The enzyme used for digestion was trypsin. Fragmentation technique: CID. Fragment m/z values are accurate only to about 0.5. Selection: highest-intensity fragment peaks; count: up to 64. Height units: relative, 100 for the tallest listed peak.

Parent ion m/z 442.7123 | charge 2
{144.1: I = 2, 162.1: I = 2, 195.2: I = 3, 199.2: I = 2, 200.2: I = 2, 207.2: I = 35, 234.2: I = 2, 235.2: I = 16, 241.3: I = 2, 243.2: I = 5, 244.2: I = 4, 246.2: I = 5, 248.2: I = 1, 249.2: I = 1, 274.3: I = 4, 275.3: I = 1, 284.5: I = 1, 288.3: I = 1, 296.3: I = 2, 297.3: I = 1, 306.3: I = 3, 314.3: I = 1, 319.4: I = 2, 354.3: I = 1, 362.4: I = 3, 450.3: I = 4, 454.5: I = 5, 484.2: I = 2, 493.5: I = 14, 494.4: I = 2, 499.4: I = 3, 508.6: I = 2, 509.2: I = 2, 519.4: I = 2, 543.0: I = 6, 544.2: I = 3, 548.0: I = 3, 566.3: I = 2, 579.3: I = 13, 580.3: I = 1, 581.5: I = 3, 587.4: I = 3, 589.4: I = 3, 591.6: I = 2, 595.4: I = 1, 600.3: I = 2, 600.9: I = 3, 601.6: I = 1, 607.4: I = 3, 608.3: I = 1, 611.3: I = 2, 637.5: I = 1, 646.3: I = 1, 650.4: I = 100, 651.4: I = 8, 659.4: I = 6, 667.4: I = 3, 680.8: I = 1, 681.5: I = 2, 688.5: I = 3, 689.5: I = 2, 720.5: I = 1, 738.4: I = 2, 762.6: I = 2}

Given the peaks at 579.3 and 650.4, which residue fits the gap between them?
Observed 71.1, residue mass 71.0, matched to alanine (A).

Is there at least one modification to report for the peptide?
No.

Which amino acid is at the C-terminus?
Lysine (K).

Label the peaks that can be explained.
m/z 207.2: a2
m/z 235.2: b2
m/z 306.3: b3
m/z 450.3: y4
m/z 579.3: y5
m/z 580.3: y5 M+1
m/z 650.4: y6
m/z 651.4: y6 M+1

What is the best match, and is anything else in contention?
SFAEMATK (0.99)